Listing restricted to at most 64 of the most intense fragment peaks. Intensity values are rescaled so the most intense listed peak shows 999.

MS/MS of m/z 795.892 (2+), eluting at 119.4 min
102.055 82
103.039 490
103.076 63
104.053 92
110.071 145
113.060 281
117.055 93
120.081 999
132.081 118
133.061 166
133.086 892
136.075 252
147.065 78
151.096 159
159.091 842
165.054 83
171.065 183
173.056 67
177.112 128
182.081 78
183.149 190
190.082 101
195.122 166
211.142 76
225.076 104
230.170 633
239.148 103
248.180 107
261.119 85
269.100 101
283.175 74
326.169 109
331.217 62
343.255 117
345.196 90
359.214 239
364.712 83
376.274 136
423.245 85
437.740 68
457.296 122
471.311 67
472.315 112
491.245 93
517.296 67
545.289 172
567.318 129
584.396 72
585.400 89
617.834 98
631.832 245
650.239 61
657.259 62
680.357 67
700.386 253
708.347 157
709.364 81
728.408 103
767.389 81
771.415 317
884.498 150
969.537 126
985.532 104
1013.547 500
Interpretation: (+229.16)-NIQDALEWMAGN (0.98)
Elemental formula: C66[13C]4H108N17[15N]O22S
Termini: one end was not made by the enzyme
Order taken from the database: N1-I2, Q3-D4, W8-M9
Peaks accounted for: imm W (159.091), cleaved tag (230.170), b7 (1013.547), b5 (771.415), b4 (700.386), y1 (133.061), b6 (884.498), b2 (457.296), y2 (190.082), imm M (104.053), y3 (261.119), imm E (102.055), y2-NH3 (173.056)

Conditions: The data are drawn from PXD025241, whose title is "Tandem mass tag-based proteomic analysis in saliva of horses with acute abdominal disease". Sample: Equus caballus. Proteolytic enzyme: trypsin. Instrument | Q Exactive Plus.